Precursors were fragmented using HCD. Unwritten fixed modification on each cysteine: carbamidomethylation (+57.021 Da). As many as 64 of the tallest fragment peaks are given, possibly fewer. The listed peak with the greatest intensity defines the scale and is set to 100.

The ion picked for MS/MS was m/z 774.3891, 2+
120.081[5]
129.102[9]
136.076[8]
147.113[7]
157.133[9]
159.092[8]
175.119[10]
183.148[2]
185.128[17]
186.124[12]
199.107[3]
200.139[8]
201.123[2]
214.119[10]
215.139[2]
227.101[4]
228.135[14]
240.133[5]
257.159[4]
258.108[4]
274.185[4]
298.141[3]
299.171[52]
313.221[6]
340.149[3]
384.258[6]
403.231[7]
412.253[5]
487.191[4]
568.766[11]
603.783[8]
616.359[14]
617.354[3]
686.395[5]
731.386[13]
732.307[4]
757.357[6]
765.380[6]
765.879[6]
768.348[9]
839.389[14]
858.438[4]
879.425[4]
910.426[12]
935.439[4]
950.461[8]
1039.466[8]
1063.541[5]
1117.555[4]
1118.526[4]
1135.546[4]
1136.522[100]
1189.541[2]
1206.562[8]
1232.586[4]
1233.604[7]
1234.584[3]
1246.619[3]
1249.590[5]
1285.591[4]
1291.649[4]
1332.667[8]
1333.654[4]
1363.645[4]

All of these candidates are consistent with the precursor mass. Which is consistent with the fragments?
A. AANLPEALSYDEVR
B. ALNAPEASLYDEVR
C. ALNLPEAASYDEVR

C - ALNLPEAASYDEVR. A count of matched b and y ions gives 5 for A, 7 for B and 14 for C.

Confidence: 99%
Marked peaks: imm Y (136.076) | a2 (157.133) | y1 (175.119) | b2 (185.128) | internal PE-CO (199.107) | internal LN-CO (200.139) | internal PE (227.101) | internal LN (228.135) | y2-NH3 (257.159) | y2 (274.185) | internal PEA (298.141) | b3 (299.171) | a4 (384.258) | y3 (403.231) | b4 (412.253) | y10++ (568.766) | precursor-H2O++ (765.380) | precursor-NH3++ (765.879) | y6 (768.348) | y7 (839.389) | y8 (910.426) | y9 (1039.466) | y10 (1136.522) | y11-NH3 (1232.586) | y11 (1249.590) | y12 (1363.645)